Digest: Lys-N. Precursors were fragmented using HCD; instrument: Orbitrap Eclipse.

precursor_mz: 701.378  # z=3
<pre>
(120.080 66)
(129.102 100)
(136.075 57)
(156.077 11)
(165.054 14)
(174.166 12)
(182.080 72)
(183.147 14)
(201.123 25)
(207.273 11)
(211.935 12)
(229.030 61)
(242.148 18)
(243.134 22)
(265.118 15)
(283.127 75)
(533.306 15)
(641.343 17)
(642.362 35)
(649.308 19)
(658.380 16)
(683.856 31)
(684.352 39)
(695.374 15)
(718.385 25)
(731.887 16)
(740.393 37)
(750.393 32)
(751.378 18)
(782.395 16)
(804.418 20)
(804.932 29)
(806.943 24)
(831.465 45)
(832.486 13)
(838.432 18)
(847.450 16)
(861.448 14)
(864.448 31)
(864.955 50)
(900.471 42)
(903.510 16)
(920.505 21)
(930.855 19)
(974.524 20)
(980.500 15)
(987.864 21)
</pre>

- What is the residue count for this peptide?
  17 residues.

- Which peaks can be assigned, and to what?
  182.080 y_1; 283.127 y_2; 533.306 b_4; 718.385 b_6; 831.465 b_7; 683.856 b_11++; 740.393 b_12++; 804.418 b_13++; 265.118 y_2-H2O; 847.450 y_7-H2O; 684.352 y_11-NH3++; 120.080 b_2-H2O++; 731.887 b_12-NH3++; 695.374 parent-H2O+++; 201.123 internal VT; 242.148 internal LQ; 243.134 internal EL; 136.075 immonium Y

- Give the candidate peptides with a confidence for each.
  KQYINAIKDYELQLVTY
Certainty: confident

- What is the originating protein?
  Plectin (PLEC, Q15149), residues 1410 to 1426.

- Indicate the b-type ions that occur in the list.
  b4, b6, b7, b11, b12 and b13.